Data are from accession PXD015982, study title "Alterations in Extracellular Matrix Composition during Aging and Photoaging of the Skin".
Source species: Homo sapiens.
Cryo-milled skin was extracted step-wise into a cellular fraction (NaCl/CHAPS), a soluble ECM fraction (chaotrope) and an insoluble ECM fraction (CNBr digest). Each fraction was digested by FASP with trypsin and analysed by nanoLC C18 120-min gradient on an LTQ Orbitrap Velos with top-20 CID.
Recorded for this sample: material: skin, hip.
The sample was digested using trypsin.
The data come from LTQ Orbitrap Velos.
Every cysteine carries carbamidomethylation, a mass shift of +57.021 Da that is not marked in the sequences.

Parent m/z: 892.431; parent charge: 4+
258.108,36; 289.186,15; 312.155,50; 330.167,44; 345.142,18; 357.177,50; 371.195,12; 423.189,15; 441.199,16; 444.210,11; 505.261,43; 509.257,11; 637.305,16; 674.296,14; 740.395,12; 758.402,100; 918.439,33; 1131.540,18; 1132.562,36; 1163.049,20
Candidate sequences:
- VQELSELSEQVLETLHDAM[+15.9949]HETLCPGVTDAAK, probability 50%
Precursor neutral mass: 3565.695 Da
Marked peaks:
QE internal: 258.108
y3: 289.186
ELS-H2O internal: 312.155
ELS internal: 330.167
SEQ internal: 345.142
b3: 357.177
y8-NH3++: 371.195
SEQV internal: 444.210
y5: 505.261
y8-H2O: 740.395
y8: 758.402
y9: 918.439
y11: 1132.562
y21++: 1163.049